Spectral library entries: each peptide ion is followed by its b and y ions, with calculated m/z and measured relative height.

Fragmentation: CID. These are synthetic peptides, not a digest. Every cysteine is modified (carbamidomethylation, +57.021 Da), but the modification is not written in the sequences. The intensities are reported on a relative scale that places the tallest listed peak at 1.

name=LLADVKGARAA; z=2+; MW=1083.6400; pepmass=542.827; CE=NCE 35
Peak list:
161.092 / 0.01 = y2, 223.130 / 0.01 = y5²⁺, 227.175 / 0.24 = b2, 287.177 / 0.05 = y6²⁺, 298.213 / 0.04 = b3, 317.193 / 0.04 = y3, 336.711 / 0.30 = y7²⁺, 349.216 / 0.03 = b7²⁺,
388.230 / 0.07 = y4, 394.225 / 0.17 = y8²⁺, 413.239 / 0.30 = b4, 429.743 / 1.00 = y9²⁺, 445.252 / 0.99 = y5, 462.785 / 0.31 = b9²⁺, 486.285 / 0.48 = y10²⁺, 498.303 / 0.82 = b10²⁺,
512.308 / 0.32 = b5, 573.347 / 0.78 = y6, 640.403 / 0.05 = b6, 672.415 / 0.50 = y7, 697.424 / 0.02 = b7, 768.461 / 0.04 = b8, 787.442 / 0.23 = y8, 858.479 / 0.55 = y9,
924.562 / 0.02 = b9, 971.563 / 0.01 = y10, 995.600 / 0.01 = b10
//

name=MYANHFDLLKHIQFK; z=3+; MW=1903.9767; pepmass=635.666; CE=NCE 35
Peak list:
268.166 / 0.03 = y4²⁺, 294.181 / 0.07 = y2, 295.111 / 0.07 = b2, 309.129 / 0.01 = b5²⁺, 336.695 / 0.08 = y5²⁺, 366.148 / 0.03 = b3, 400.742 / 0.04 = y6²⁺, 422.240 / 0.03 = y3,
457.285 / 0.03 = y7²⁺, 480.191 / 0.02 = b4, 513.827 / 0.25 = y8²⁺, 535.324 / 0.07 = y4, 553.260 / 0.01 = b9²⁺, 571.340 / 0.05 = y9²⁺, 617.250 / 0.20 = b5, 617.308 / 0.20 = b10²⁺,
644.874 / 0.02 = y10²⁺, 672.383 / 0.22 = y5, 685.837 / 0.01 = b11²⁺, 713.404 / 0.13 = y11²⁺, 764.318 / 0.02 = b6, 770.425 / 0.16 = y12²⁺, 800.478 / 0.07 = y6, 805.944 / 1.00 = y13²⁺,
806.409 / 1.00 = b13²⁺, 879.345 / 0.21 = b7, 879.943 / 0.17 = b14²⁺, 887.475 / 0.46 = y14²⁺, 913.562 / 0.03 = y7, 992.429 / 0.06 = b8, 1026.646 / 0.01 = y8, 1105.514 / 0.08 = b9,
1141.673 / 0.01 = y9, 1233.609 / 0.02 = b10, 1288.741 / 0.01 = y10, 1425.800 / 0.01 = y11, 1483.751 / 0.01 = b12
//

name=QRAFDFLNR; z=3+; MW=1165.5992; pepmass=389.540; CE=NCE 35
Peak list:
143.087 / 0.01 = b2²⁺, 145.085 / 0.01 = y2²⁺, 175.119 / 0.04 = y1, 178.606 / 0.01 = b3²⁺, 201.627 / 0.12 = y3²⁺, 252.140 / 0.04 = b4²⁺, 275.161 / 0.46 = y4²⁺, 285.167 / 0.02 = b2,
289.162 / 1.00 = y2, 309.653 / 0.30 = b5²⁺, 332.674 / 0.08 = y5²⁺, 356.204 / 0.05 = b3, 402.246 / 0.96 = y3, 406.208 / 0.01 = y6²⁺, 439.730 / 0.27 = b7²⁺, 441.727 / 0.01 = y7²⁺,
496.751 / 0.01 = b8²⁺, 503.272 / 0.13 = b4, 519.778 / 0.03 = y8²⁺, 549.314 / 0.39 = y4, 618.299 / 0.37 = b5, 664.341 / 0.07 = y5, 765.368 / 0.15 = b6, 811.410 / 0.01 = y6,
878.452 / 0.01 = b7, 882.447 / 0.01 = y7
//

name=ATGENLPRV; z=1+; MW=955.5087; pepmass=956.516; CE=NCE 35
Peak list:
274.187 / 0.01 = y2, 359.156 / 0.01 = b4, 371.240 / 0.19 = y3, 473.199 / 0.02 = b5, 484.324 / 0.13 = y4, 586.283 / 0.14 = b6, 598.367 / 1.00 = y5, 683.336 / 0.01 = b7,
727.410 / 0.02 = y6, 784.431 / 0.09 = y7, 839.437 / 0.48 = b8, 885.479 / 0.02 = y8
//

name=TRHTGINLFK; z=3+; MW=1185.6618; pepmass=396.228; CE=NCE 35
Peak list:
147.113 / 0.03 = y1, 198.111 / 0.02 = b3²⁺, 204.136 / 0.01 = y3²⁺, 248.635 / 0.02 = b4²⁺, 258.156 / 0.01 = b2, 261.158 / 0.01 = y4²⁺, 277.146 / 0.03 = b5²⁺, 294.181 / 0.02 = y2,
317.700 / 0.01 = y5²⁺, 333.688 / 0.03 = b6²⁺, 346.211 / 0.01 = y6²⁺, 390.709 / 1.00 = b7²⁺, 395.215 / 0.01 = b3, 407.265 / 0.01 = y3, 447.251 / 0.13 = b8²⁺, 465.264 / 0.01 = y8²⁺,
496.263 / 0.01 = b4, 520.785 / 0.02 = b9²⁺, 521.308 / 0.09 = y4, 543.314 / 0.01 = y9²⁺, 553.284 / 0.03 = b5, 634.392 / 0.03 = y5, 666.368 / 0.01 = b6, 691.414 / 0.03 = y6,
780.411 / 0.01 = b7, 792.461 / 0.01 = y7, 893.495 / 0.01 = b8
//

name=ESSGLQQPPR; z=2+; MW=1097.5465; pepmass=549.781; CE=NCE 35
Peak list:
175.119 / 0.02 = y1, 217.082 / 0.01 = b2, 272.172 / 0.03 = y2, 313.174 / 0.01 = y5²⁺, 361.135 / 0.01 = b4, 369.224 / 1.00 = y3, 398.227 / 0.01 = y7²⁺, 441.743 / 0.15 = y8²⁺,
474.219 / 0.05 = b5, 485.259 / 0.01 = y9²⁺, 497.283 / 0.31 = y4, 602.278 / 0.04 = b6, 625.342 / 0.32 = y5, 730.337 / 0.14 = b7, 738.426 / 0.03 = y6, 795.447 / 0.04 = y7,
827.389 / 0.01 = b8, 882.479 / 0.03 = y8, 924.442 / 0.01 = b9, 969.511 / 0.01 = y9
//

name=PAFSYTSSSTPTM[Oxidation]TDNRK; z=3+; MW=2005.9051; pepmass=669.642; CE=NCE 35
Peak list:
209.132 / 0.01 = y3²⁺, 266.646 / 0.01 = y4²⁺, 303.214 / 0.01 = y2, 316.166 / 0.10 = b3, 317.169 / 0.02 = y5²⁺, 390.687 / 0.01 = y6²⁺, 403.198 / 0.07 = b4, 417.257 / 0.14 = y3,
441.211 / 0.01 = y7²⁺, 489.737 / 0.20 = y8²⁺, 532.284 / 0.03 = y4, 540.261 / 0.07 = y9²⁺, 566.261 / 0.08 = b5, 583.777 / 0.10 = y10²⁺, 627.293 / 0.16 = y11²⁺, 633.331 / 0.07 = y5,
721.333 / 0.48 = y13²⁺, 754.341 / 0.03 = b7, 780.367 / 0.03 = y6, 841.373 / 0.02 = b8, 846.381 / 1.00 = y15²⁺, 881.415 / 0.03 = y7, 928.405 / 0.01 = b9, 955.433 / 0.54 = y17²⁺,
978.467 / 0.18 = y8, 1029.452 / 0.03 = b10, 1079.515 / 0.02 = y9, 1126.505 / 0.01 = b11, 1166.547 / 0.01 = y10, 1227.553 / 0.01 = b12, 1340.611 / 0.01 = y12, 1374.588 / 0.01 = b13,
1441.659 / 0.01 = y13
//

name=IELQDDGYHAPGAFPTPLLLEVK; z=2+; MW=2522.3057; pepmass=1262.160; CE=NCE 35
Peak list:
356.218 / 0.01 = b3, 375.224 / 0.01 = y3, 488.308 / 0.02 = y4, 599.304 / 0.01 = b5, 601.392 / 0.02 = y5, 620.286 / 0.01 = b11²⁺, 648.796 / 0.01 = b12²⁺, 684.315 / 0.01 = b13²⁺,
691.408 / 0.01 = y13²⁺, 714.330 / 0.03 = b6, 714.476 / 0.03 = y6, 726.927 / 0.01 = y14²⁺, 757.849 / 0.01 = b14²⁺, 771.352 / 0.01 = b7, 795.456 / 0.01 = y15²⁺, 806.376 / 0.01 = b15²⁺,
811.529 / 0.09 = y7, 856.899 / 0.01 = b16²⁺, 876.988 / 0.01 = y16²⁺, 905.426 / 0.07 = b17²⁺, 905.499 / 0.07 = y17²⁺, 912.576 / 0.02 = y8, 934.415 / 0.03 = b8, 961.968 / 0.03 = b18²⁺,
963.012 / 0.06 = y18²⁺, 1009.629 / 0.20 = y9, 1018.510 / 0.04 = b19²⁺, 1020.525 / 0.03 = y19²⁺, 1071.474 / 0.23 = b9, 1075.052 / 0.03 = b20²⁺, 1084.555 / 0.01 = y20²⁺, 1139.573 / 0.04 = b21²⁺,
1141.097 / 0.12 = y21²⁺, 1142.511 / 0.71 = b10, 1156.698 / 0.14 = y10, 1189.107 / 0.02 = b22²⁺, 1205.618 / 0.01 = y22²⁺, 1227.735 / 0.03 = y11, 1284.756 / 0.04 = y12, 1296.585 / 0.01 = b12,
1367.623 / 0.12 = b13, 1381.809 / 1.00 = y13, 1452.846 / 0.23 = y14, 1514.691 / 0.21 = b14, 1589.905 / 0.15 = y15, 1611.744 / 0.01 = b15, 1712.792 / 0.07 = b16, 1752.968 / 0.01 = y16,
1809.844 / 0.09 = b17, 1809.990 / 0.09 = y17, 1922.928 / 0.03 = b18, 1925.017 / 0.02 = y18
//

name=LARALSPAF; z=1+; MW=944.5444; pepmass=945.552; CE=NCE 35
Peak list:
334.176 / 0.26 = y3, 341.230 / 0.40 = b3, 412.267 / 0.17 = b4, 421.208 / 0.23 = y4, 525.351 / 0.20 = b5, 534.292 / 0.04 = y5, 612.383 / 0.49 = b6, 709.436 / 0.06 = b7,
761.430 / 0.41 = y7, 780.473 / 1.00 = b8, 832.468 / 0.10 = y8
//

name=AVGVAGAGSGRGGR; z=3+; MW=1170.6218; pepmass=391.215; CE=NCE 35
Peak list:
145.085 / 0.01 = y3²⁺, 171.113 / 0.07 = b2, 175.119 / 0.01 = y1, 228.134 / 0.01 = b3, 251.646 / 0.01 = y5²⁺, 289.162 / 0.01 = y3, 295.162 / 0.01 = y6²⁺, 323.673 / 0.01 = y7²⁺,
327.203 / 0.06 = b4, 359.191 / 0.01 = y8²⁺, 387.702 / 0.01 = y9²⁺, 398.240 / 0.01 = b5, 423.220 / 0.25 = y10²⁺, 442.241 / 0.01 = b11²⁺, 445.263 / 0.01 = y4, 455.261 / 0.01 = b6,
470.752 / 0.01 = b12²⁺, 472.755 / 0.03 = y11²⁺, 499.262 / 0.01 = b13²⁺, 501.265 / 1.00 = y12²⁺, 526.298 / 0.01 = b7, 550.800 / 0.01 = y13²⁺, 583.320 / 0.01 = b8, 589.316 / 0.01 = y6,
646.338 / 0.01 = y7, 670.352 / 0.01 = b9, 727.373 / 0.01 = b10, 845.434 / 0.01 = y10
//